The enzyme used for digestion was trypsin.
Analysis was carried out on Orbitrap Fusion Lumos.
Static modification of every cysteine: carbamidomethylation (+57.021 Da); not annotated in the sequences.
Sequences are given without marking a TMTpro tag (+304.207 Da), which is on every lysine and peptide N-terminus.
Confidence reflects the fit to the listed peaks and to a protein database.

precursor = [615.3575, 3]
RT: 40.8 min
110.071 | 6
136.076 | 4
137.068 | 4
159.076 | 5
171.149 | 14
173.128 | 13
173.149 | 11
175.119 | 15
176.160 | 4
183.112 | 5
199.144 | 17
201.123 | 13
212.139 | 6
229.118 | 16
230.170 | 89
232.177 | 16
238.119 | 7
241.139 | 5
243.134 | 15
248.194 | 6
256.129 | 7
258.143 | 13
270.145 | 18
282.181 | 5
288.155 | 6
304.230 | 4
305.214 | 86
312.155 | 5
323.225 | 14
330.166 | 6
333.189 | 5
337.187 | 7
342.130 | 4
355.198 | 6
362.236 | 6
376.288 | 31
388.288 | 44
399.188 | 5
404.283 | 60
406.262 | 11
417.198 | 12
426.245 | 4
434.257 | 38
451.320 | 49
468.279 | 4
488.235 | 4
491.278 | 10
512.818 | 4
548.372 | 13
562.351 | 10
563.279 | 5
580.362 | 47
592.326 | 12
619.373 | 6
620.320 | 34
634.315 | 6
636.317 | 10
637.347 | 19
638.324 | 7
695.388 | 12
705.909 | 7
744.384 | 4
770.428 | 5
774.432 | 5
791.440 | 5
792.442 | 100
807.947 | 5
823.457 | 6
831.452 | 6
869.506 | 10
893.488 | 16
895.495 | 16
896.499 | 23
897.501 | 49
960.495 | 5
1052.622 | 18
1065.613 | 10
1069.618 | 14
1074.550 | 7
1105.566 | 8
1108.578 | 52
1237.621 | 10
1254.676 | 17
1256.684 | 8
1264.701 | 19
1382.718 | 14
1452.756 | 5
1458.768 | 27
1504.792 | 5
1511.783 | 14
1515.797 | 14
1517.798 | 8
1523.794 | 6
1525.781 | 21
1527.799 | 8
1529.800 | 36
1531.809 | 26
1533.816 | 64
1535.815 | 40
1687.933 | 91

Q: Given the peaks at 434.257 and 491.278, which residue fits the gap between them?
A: A difference of 57.021 is observed; it matches glycine (G), residue mass 57.021.

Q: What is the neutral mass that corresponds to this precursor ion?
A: M = (m/z − 1.00728) × 3 = 1843.051 Da.

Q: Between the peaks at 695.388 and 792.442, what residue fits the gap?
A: The residue mass of proline (P) is 97.053, which matches the gap of 97.054.

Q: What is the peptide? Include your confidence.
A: EGEKPDEK
Match confidence: 99%

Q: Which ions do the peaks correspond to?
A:
305.214	whole tag
342.130	internal PDE
406.262	a1
434.257	b1
451.320	y1
491.278	b2
562.351	y2-H2O
580.362	y2
592.326	a3
619.373	internal GEK
620.320	b3
695.388	y3
705.909	y7++
774.432	y4-H2O
792.442	y4
1052.622	b4
1264.701	b6

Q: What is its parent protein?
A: Hypoxia up-regulated protein 1 (Hyou1, Q9JKR6), residues 648 to 655.